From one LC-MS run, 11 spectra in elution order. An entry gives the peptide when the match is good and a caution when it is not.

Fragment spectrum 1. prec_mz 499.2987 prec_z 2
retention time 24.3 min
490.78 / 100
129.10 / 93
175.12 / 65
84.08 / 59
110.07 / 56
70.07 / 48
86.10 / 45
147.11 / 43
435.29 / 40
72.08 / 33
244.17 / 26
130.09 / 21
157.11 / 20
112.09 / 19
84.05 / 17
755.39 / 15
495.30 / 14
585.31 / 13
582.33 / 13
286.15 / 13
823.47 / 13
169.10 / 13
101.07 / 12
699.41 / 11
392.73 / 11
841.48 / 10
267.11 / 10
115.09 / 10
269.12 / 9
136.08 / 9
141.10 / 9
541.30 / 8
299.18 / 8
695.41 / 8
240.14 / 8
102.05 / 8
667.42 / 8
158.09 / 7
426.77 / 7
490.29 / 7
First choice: RAAPVSLQR, probability 0.99
Monoisotopic mass: 996.5829 Da; Cleavages seen: 6 of 8; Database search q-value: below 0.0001
Fragment matches:
precursor-NH3++	490.78
y1+	175.12
imm(P)	70.07
imm(L/I)	86.10
imm(V)	72.08
b5+	495.30
b6+	582.33
y2-NH3+	286.15
b8+	823.47
int AP	169.10
imm(Q)	101.07
y6+	699.41
y8+	841.48
b3+	299.18
b7+	695.41
a7+	667.42
y1-NH3+	158.09
precursor-H2O++	490.29

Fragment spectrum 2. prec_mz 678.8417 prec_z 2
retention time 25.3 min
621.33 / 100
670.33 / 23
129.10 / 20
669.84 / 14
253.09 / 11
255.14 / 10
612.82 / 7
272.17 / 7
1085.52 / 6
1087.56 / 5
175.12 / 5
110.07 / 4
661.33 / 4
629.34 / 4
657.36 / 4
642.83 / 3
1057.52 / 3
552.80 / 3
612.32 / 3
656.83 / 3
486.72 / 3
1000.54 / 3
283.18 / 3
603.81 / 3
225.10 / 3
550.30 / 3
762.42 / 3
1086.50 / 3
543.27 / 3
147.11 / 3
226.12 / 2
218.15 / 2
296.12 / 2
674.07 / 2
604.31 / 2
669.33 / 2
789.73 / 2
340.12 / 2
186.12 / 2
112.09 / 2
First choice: DHSGFRGNTIPR, probability 0.99
Monoisotopic mass: 1355.6694 Da; Cleavages seen: 7 of 11; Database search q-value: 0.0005
Fragment matches:
y11++	621.33
precursor-NH3++	670.33
precursor-H2O++	669.84
b2+	253.09
y2-NH3+	255.14
y11-NH3++	612.82
y2+	272.17
b10+	1085.52
y10-NH3+	1087.56
y1+	175.12
imm(H)	110.07
y6+	657.36
a10+	1057.52
y10++	552.80
y11-H2O++	612.32
b9++	486.72
y9-NH3+	1000.54
a2+	225.10
b10++	543.27
b3+	340.12
imm(R-NH3)	112.09

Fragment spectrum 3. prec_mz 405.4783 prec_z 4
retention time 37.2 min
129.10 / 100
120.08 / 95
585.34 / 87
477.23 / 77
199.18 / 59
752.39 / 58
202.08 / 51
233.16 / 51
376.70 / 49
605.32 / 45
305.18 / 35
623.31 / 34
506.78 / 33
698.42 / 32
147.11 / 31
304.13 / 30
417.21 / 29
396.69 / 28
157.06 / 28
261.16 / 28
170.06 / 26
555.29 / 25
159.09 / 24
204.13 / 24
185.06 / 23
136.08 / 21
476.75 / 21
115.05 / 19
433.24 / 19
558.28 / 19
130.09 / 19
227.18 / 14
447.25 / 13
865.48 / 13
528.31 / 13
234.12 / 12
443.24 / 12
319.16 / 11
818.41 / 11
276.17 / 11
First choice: ILSRAQFDQLKDGK, probability 0.90
Monoisotopic mass: 1617.8839 Da; Cleavages seen: 5 of 13; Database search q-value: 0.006
Fragment matches:
y1-H2O+	129.10
imm(F)	120.08
a2+	199.18
y1+	147.11
y2+	204.13
y1-NH3+	130.09
b2+	227.18
y4+	447.25
int SRAQ	443.24
y3+	319.16
Probably mixed in: SNFLFKGDGTK (3+), giving b2+ 202.08, y3+ 305.18, y5+ 477.23, y6+ 605.32, y7+ 752.39, y8+ 865.48

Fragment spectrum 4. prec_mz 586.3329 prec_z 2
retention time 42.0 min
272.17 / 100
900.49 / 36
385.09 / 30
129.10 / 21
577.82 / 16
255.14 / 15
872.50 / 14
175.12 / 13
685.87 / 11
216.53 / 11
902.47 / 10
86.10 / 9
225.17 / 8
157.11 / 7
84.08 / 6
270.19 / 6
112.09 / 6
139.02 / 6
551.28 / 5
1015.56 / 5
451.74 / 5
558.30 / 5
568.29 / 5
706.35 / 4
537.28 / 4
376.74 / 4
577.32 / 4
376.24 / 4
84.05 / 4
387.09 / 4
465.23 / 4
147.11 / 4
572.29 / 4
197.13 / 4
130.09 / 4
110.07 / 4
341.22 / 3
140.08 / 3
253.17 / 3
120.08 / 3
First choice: RLPVFGTEPR, probability 0.99
Monoisotopic mass: 1170.6509 Da; Cleavages seen: 5 of 9; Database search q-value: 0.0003
Fragment matches:
y2+	272.17
b8+	900.49
precursor-NH3++	577.82
y2-NH3+	255.14
a8+	872.50
y1+	175.12
y8+	902.47
imm(L/I)	86.10
y1-H2O+	157.11
b2+	270.19
imm(R-NH3)	112.09
y9+	1015.56
y8++	451.74
y6+	706.35
precursor-H2O++	577.32
imm(E-H2O)	84.05
int PV	197.13
b2-NH3+	253.17
imm(F)	120.08

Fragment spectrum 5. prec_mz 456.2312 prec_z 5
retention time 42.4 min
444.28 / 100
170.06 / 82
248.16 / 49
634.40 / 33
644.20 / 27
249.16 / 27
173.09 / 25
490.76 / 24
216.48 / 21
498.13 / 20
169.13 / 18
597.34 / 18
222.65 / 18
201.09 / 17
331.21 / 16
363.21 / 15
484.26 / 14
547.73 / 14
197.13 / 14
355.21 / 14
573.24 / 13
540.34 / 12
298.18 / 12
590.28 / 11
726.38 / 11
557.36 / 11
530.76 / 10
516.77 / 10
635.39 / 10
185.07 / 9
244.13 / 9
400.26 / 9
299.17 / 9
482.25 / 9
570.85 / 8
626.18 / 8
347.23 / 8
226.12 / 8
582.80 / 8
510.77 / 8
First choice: YANERDKAQFLSQELEHAK, probability 0.60
Fragment matches:
y5+	597.34
y4+	484.26
y3+	355.21
y6+	726.38
y5++	299.17

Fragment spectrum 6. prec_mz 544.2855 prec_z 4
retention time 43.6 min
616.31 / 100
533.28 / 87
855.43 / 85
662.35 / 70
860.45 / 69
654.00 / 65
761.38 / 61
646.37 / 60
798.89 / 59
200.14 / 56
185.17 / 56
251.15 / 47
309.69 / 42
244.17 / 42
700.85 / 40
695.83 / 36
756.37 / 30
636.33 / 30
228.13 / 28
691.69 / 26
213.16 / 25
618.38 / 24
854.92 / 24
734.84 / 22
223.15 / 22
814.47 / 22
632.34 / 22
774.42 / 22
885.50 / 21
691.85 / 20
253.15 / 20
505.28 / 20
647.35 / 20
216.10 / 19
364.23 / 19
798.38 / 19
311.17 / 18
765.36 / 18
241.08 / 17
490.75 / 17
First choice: SFRAALQEEEQASKQINPK, probability 0.99
Monoisotopic mass: 2173.1127 Da; Cleavages seen: 9 of 18; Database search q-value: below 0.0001
Fragment matches:
b5+	533.28
b6+	646.37
y2+	244.17
y12++	700.85
y13-NH3++	756.37
y11++	636.33
a6+	618.38
y7+	814.47
b7+	774.42
y8+	885.50
y12-H2O++	691.85
y17+++	647.35
y6++	364.23

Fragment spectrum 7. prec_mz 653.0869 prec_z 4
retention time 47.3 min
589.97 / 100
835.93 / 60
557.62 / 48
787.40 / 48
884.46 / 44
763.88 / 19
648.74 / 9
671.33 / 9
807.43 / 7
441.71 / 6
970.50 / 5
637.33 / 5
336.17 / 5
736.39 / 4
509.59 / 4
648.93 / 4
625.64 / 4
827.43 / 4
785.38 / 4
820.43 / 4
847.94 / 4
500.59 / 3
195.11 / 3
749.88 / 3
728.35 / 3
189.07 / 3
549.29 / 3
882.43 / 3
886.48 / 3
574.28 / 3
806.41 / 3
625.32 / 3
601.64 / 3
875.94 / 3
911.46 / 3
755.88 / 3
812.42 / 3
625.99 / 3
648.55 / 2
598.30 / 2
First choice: YQGRELYERPPHLYAVANAAYK, probability 0.90
Monoisotopic mass: 2608.3187 Da; Cleavages seen: 6 of 21; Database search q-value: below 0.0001
Fragment matches:
b12++	763.88
y8+	807.43
y9+	970.50
y6+	637.33
y7+	736.39
b12+++	509.59
b13++	820.43
b15+++	625.32
b14+++	601.64
b9++	598.30
Probably mixed in: GMPPPLRGGPGGPGGPGGPMGR (3+), giving b2+ 189.07, y6+ 574.28, y7+ 671.33, y8+ 728.35, y10+ 882.43

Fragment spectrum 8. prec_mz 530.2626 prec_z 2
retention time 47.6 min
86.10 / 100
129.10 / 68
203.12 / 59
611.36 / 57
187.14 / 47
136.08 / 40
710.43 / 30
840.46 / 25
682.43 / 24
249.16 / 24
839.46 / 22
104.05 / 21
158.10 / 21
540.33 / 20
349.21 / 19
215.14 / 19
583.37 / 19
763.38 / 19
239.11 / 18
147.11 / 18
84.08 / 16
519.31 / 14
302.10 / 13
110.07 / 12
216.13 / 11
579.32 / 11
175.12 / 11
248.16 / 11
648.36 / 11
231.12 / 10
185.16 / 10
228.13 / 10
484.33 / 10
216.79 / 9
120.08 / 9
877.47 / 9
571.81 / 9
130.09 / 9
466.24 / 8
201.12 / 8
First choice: YLM(ox)EVNFK, probability 0.60
Fragment matches:
imm(L/I)	86.10
y1-H2O+	129.10
imm(Y)	136.08
a2+	249.16
imm(M)	104.05
y1+	147.11
imm(K-NH3)	84.08
imm(F)	120.08
y1-NH3+	130.09

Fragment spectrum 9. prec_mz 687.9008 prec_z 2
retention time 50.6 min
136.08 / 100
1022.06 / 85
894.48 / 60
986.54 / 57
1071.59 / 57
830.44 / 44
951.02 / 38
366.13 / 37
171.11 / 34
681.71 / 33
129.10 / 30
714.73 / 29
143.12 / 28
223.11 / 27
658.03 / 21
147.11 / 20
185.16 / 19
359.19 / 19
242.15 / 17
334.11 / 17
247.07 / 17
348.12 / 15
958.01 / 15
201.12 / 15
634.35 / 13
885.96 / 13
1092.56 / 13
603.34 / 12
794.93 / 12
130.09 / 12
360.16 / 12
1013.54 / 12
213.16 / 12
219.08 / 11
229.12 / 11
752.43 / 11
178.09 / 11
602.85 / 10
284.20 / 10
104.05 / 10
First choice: AVLSSLRTALSEK, probability 0.90
Monoisotopic mass: 1373.7878 Da; Cleavages seen: 3 of 12; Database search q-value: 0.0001
Fragment matches:
b2+	171.11
y1-H2O+	129.10
a2+	143.12
y1+	147.11
y1-NH3+	130.09
y11++	602.85
b3+	284.20

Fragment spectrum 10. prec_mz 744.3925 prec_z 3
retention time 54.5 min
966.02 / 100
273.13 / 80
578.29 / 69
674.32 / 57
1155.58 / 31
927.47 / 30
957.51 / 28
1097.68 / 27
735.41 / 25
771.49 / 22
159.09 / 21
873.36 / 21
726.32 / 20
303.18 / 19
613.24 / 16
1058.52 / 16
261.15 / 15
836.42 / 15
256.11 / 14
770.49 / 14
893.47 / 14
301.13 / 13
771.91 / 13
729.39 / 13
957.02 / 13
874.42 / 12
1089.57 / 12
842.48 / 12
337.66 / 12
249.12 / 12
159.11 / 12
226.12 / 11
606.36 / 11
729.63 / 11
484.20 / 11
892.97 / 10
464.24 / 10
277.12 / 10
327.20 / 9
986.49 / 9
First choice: NWPSRPYLFLDSTHKELK, probability 0.60
Fragment matches:
y16++	966.02
a2+	273.13
y8+	957.51
imm(W)	159.09
b2+	301.13
y16-H2O++	957.02
y7+	842.48
b16++	986.49

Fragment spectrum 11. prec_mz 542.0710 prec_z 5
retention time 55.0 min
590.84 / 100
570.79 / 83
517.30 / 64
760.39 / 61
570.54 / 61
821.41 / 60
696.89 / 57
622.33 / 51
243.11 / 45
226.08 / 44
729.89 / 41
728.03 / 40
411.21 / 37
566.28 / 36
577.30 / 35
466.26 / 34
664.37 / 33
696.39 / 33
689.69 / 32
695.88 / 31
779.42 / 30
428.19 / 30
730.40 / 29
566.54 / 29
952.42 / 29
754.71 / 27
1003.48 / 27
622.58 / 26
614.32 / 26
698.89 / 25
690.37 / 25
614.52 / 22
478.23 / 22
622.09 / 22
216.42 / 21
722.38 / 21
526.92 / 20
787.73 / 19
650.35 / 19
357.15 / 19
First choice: NQNAPDNRPEENFFSRLDSSLKK, probability 0.90
Monoisotopic mass: 2705.3158 Da; Cleavages seen: 8 of 22; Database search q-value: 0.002
Fragment matches:
y10++	590.84
y9++	517.30
y19+++	760.39
b2+	243.11
b2-NH3+	226.08
y18+++	728.03
y11++	664.37
y17+++	689.69
b4+	428.19
b3+	357.15

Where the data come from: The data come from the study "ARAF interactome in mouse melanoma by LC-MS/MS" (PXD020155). The sample under study is from Mus musculus. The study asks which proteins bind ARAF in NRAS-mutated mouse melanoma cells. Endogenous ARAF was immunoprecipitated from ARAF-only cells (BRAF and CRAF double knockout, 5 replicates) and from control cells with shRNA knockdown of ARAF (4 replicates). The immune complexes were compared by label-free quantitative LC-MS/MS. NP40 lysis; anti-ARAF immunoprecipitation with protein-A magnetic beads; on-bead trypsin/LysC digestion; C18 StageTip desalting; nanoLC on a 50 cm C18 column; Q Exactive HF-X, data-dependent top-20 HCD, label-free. Experimental condition: strain: NRAS-mutated mouse melanoma cells; material: cultured melanoma cells; medium: HAM F-12 with 10% fetal bovine serum; extract: anti-ARAF immunoprecipitation, on-bead tryptic digest. Peptides were generated by digestion with trypsin. Instrument: Q Exactive HF-X (fragmentation by HCD).